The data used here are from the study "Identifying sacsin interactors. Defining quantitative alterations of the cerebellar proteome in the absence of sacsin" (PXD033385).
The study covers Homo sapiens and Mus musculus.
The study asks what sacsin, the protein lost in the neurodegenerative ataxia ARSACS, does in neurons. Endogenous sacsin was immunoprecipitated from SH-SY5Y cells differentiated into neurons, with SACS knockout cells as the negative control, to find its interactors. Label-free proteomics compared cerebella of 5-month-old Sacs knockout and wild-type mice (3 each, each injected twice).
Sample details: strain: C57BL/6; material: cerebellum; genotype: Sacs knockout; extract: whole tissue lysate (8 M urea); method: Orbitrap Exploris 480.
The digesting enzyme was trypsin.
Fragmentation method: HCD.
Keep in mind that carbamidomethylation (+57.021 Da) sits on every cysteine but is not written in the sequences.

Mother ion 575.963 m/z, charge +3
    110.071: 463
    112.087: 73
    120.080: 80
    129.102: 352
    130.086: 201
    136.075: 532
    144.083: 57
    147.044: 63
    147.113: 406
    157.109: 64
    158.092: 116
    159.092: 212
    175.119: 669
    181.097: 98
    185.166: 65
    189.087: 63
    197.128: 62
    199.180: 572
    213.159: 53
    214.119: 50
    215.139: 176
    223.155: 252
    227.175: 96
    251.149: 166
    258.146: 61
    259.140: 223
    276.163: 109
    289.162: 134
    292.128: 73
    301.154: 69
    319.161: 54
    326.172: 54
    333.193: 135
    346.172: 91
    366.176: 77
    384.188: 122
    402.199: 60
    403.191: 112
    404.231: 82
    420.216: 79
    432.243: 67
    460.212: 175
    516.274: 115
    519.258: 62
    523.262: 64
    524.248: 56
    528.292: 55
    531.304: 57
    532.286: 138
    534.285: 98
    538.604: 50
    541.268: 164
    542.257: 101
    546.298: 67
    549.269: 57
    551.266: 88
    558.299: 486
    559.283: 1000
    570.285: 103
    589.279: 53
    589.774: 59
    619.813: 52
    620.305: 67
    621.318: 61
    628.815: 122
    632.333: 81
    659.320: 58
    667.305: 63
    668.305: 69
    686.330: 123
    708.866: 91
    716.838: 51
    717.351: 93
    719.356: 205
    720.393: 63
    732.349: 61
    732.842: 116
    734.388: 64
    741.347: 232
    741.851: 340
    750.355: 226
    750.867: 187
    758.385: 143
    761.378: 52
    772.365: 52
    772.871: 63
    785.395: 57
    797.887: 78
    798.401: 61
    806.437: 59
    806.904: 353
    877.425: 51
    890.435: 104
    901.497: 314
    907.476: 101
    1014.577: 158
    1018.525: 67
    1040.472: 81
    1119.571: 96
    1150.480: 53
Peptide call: LLQDHTKEELDAWK (near certain)
Molecular formula: C77H120N20O25
Share of listed intensity explained: 35%
Bonds covered: 13 of 13
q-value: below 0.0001
Source protein: von Willebrand factor A domain-containing protein 8 (Vwa8, Q8CC88)
Position in protein: 214-227
Ion assignments: 199.180 -> a2, 110.071 -> imm. H, 147.113 -> y1, 806.904 -> y13^2, 129.102 -> y1-H2O, 741.851 -> y12-NH3^2, 741.347 -> y12-H2O^2, 750.355 -> y12^2, 159.092 -> imm. W, 130.086 -> y1-NH3, 333.193 -> y2, 686.330 -> y11^2, 628.815 -> y10^2, 890.435 -> y7, 570.285 -> p-NH3^3, 1119.571 -> y9, 227.175 -> b2, 346.172 -> b6-NH3^2, 404.231 -> y3, 632.333 -> y5, 797.887 -> y13-H2O^2, 1018.525 -> y8, 620.305 -> y10-NH3^2, 519.258 -> y4, 798.401 -> y13-NH3^2, 619.813 -> y10-H2O^2, 761.378 -> y6
Likely co-fragmented peptide: HIEIQVLGDK (2+), giving 251.149 -> b2, 319.161 -> y3, 432.243 -> y4, 901.497 -> y8, 1014.577 -> y9